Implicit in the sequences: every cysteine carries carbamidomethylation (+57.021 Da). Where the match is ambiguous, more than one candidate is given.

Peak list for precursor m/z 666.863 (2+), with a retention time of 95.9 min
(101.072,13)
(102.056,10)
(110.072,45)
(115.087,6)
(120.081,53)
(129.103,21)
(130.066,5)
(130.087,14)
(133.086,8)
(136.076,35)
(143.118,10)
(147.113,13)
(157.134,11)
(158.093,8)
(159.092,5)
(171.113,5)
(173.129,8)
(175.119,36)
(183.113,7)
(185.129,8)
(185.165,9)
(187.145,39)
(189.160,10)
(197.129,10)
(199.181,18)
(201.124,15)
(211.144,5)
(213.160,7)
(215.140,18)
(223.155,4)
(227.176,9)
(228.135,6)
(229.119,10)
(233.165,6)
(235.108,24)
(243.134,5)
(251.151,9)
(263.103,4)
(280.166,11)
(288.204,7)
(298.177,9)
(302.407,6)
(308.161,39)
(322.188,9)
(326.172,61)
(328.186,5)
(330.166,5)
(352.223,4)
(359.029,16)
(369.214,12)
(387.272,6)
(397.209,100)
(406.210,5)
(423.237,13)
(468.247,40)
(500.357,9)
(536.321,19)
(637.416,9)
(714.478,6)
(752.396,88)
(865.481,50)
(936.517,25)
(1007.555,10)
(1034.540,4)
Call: (-17.03)-QTIAAISELTFR (99%)
Mods: cyclisation to pyroglutamate on the N-terminus
Formula: C60H97N15O19
Organism: Homo sapiens
Observed mass: 1331.711 Da
Order taken from the database: Q1-I3, S7-E8
Annotation: 175.119: y1 | 322.188: y2 | 423.237: y3 | 536.321: y4 | 752.396: y6 | 865.481: y7 | 936.517: y8 | 1007.555: y9 | 326.172: b3 | 397.209: b4 | 468.247: b5 | 158.093: y1-NH3 | 406.210: y3-NH3 | 308.161: b3-H2O | 298.177: a3 | 369.214: a4 | 157.134: internal-IA-CO | 173.129: internal-IS-CO | 183.113: internal-IS-H2O | 185.129: internal-IA | 187.145: internal-TI-CO | 197.129: internal-TI-H2O | 201.124: internal-IS | 215.140: internal-TI | 243.134: internal-EL | 330.166: internal-ISE | 101.072: imm. Q | 102.056: imm. E | 120.081: imm. F

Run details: The sample analysed here came from Homo sapiens. Proteolytic enzyme: trypsin. The measurements used Q Exactive as the mass spectrometer and HCD for fragmentation.